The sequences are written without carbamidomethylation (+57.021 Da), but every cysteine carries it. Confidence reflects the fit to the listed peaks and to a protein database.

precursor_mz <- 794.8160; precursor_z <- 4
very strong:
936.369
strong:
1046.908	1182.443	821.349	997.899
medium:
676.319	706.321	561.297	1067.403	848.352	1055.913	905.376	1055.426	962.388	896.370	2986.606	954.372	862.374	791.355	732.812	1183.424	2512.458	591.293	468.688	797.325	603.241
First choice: SRAFEDDDMDADNTEDDKDEADDASQQK 0.90
Calculated monoisotopic mass: 3175.2280 Da
Explained intensity: 77%
Cleavages seen: 13 of 27
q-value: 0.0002
Observed mass: 3175.235 Da
Stretches of unproven order: S1-E5, D12-T14, D16-E20, A24-K28
Ions assigned: [(468.688, "b8++"), (561.297, "y5"), (591.293, "b5"), (676.319, "y6"), (706.321, "b6"), (732.812, "y13++"), (791.355, "y7"), (797.325, "y14++"), (821.349, "b7"), (862.374, "y8"), (896.370, "y16-NH3++"), (936.369, "b8"), (962.388, "y17++"), (997.899, "y18++"), (1046.908, "y19-NH3++"), (1055.426, "y19++"), (1067.403, "b9"), (1182.443, "b10")]

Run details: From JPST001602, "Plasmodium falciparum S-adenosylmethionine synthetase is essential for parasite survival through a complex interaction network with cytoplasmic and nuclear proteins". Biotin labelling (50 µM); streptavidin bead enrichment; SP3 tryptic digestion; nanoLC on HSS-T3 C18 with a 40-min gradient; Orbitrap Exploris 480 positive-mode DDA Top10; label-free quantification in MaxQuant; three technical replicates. The sample: organism: Plasmodium falciparum; strain: NF54; extract: streptavidin pull-down of biotinylated proteins; method: nanoLC-MS/MS Orbitrap Exploris 480 DDA positive mode. Proteins were digested with trypsin. Dissociation method: HCD.